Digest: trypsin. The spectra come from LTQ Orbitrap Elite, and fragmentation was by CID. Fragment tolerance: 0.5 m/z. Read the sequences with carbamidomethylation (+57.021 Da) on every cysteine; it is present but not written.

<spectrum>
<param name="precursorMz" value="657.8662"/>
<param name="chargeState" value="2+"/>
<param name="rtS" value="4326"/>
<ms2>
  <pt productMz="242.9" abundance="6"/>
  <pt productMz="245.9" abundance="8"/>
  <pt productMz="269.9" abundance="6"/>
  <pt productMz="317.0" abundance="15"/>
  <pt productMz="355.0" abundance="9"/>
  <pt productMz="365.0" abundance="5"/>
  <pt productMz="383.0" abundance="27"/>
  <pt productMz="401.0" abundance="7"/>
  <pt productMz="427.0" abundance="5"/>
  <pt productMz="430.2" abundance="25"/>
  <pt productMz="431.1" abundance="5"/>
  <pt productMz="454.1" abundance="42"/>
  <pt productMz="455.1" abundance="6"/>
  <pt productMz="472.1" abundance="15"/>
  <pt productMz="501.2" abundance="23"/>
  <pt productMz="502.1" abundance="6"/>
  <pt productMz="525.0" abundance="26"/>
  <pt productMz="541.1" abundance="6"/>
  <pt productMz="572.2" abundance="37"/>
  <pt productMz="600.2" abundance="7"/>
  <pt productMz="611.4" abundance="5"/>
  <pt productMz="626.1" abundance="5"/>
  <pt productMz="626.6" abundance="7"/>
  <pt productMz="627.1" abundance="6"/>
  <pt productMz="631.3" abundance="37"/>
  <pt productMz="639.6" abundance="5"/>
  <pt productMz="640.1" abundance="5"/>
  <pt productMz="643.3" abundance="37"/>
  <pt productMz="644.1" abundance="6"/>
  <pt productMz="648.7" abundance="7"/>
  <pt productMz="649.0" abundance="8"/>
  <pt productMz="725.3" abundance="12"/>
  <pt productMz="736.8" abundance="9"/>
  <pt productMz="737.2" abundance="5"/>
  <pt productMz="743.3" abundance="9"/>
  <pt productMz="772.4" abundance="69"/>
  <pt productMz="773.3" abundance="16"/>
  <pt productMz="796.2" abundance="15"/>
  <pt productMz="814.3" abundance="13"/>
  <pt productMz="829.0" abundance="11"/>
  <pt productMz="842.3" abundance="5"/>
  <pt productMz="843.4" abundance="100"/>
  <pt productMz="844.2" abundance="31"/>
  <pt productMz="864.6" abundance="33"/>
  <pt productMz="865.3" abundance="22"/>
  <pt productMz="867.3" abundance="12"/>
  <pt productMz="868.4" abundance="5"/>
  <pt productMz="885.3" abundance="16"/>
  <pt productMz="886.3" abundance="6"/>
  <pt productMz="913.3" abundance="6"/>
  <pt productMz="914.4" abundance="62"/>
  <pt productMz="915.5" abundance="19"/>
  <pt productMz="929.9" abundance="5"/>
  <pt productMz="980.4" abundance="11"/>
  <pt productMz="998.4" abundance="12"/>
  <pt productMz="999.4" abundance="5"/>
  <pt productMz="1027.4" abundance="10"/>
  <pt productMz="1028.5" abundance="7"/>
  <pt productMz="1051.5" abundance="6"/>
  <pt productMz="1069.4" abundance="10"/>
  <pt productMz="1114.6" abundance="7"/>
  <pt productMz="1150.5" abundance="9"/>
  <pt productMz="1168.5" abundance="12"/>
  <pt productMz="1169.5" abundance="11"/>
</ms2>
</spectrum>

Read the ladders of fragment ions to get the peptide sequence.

In neutral form, the 2+ precursor at m/z 657.8662 has a mass of 1313.718 Da.

The y series is read from the C-terminus and starts from water plus a proton (19.018):
y ion 317.0: +298.0 = a gap (residues unknown)
y ion 430.2: +113.2 = L/I
y ion 501.2: +71.0 = A
y ion 572.2: +71.0 = A
y ion 643.3: +71.1 = A
y ion 772.4: +129.1 = E
y ion 843.4: +71.0 = A
y ion 914.4: +71.0 = A
y ion 1027.4: +113.0 = L/I
y ion 1114.6: +87.2 = S
Gap from the last y ion to MH+: 200.1 = a gap that may be A + E, or L/I + S, or T + V (this step gives no order)

In the b series, reading runs from the N-terminus and begins at a proton (1.007):
b ion 401.0: +400.0 = a gap (residues unknown)
b ion 472.1: +71.1 = A
b ion 743.3: +271.2 = a gap that may be D + R (this step gives no order)
b ion 814.3: +71.0 = A
b ion 885.3: +71.0 = A
b ion 998.4: +113.1 = L/I
b ion 1069.4: +71.0 = A
b ion 1168.5: +99.1 = V
Going from the last b ion to the whole peptide (MH+ minus water): 128.2 = K/Q

Combined: {200.1}SLAAEAAALAV(K/Q). These steps give only the mass of each gap. Any L could be I.

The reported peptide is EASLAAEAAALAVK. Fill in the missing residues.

- EA: calculated 200.080, observed 200.1
The whole peptide comes to 1313.719 Da, against 1313.718 measured.

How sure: high
Marked peaks: 317.0 is y(3) +AVK | 430.2 is y(4) +L | 501.2 is y(5) +A | 572.2 is y(6) +A | 643.3 is y(7) +A | 772.4 is y(8) +E | 843.4 is y(9) +A | 914.4 is y(10) +A | 1027.4 is y(11) +L | 1114.6 is y(12) +S | 401.0 is b(4) | 472.1 is b(5) +A | 743.3 is b(8) +AEA | 814.3 is b(9) +A | 885.3 is b(10) +A | 998.4 is b(11) +L | 1069.4 is b(12) +A | 1168.5 is b(13) +V | 269.9 is b(3)-H2O | 383.0 is b(4)-H2O | 454.1 is b(5)-H2O | 525.0 is b(6)-H2O | 725.3 is b(8)-H2O | 796.2 is b(9)-H2O | 867.3 is b(10)-H2O | 980.4 is b(11)-H2O | 1051.5 is b(12)-H2O | 1150.5 is b(13)-H2O | 431.1 is y(4) iso1 | 502.1 is y(5) iso1 | 773.3 is y(8) iso1 | 844.2 is y(9) iso1 | 868.4 is b(10)-H2O iso1 | 886.3 is b(10) iso1 | 915.5 is y(10) iso1 | 999.4 is b(11) iso1 | 1028.5 is y(11) iso1 | 1169.5 is b(13) iso1